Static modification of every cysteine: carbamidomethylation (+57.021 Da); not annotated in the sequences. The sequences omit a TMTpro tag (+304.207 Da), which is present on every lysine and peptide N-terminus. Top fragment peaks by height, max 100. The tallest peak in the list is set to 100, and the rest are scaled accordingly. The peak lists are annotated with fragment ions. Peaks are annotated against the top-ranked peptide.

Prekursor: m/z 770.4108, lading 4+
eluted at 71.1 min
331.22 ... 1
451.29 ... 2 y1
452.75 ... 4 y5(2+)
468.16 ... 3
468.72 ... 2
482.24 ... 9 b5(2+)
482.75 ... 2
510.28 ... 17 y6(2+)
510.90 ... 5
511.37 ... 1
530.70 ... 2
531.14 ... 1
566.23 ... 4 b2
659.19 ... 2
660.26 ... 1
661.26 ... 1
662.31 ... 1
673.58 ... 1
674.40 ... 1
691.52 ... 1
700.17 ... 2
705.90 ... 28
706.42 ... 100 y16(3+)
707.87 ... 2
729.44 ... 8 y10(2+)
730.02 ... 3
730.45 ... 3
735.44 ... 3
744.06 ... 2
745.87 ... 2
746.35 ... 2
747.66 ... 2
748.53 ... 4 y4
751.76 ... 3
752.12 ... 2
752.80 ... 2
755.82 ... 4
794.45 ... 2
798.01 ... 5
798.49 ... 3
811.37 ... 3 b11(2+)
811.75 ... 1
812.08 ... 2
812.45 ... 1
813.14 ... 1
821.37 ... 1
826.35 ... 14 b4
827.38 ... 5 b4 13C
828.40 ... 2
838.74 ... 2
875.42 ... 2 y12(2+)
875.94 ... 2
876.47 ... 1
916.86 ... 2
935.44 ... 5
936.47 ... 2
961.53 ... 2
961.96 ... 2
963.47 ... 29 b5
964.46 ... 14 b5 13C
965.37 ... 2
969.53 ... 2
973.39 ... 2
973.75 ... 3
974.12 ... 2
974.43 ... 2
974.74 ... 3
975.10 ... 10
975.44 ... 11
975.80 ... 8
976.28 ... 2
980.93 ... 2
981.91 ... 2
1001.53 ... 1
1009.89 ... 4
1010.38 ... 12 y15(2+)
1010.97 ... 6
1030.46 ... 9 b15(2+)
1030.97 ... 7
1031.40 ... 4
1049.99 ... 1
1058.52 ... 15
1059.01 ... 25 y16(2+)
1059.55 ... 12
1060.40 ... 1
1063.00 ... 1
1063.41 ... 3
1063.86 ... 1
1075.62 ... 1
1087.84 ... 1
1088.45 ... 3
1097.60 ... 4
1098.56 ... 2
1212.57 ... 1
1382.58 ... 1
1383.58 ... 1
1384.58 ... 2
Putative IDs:
#1 TCPYHPPTAYEPLLDDRPLSK - 0.99
Calculated mass: 3077.6141 Da
Precursor error: -0.0 ppm
Backbone bonds with an ion: 10 of 20
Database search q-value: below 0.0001
Protein's organism: Streptomyces formicae

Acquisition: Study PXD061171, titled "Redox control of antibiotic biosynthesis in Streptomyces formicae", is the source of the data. Source organism: Streptomyces formicae. The sample: material: whole-cell biomass; medium: SFM agar; time: 5 days growth. The sample was digested using trypsin. Instrument used: Orbitrap Eclipse. Fragmentation used: CID. Fragment m/z values are accurate only to about 0.5.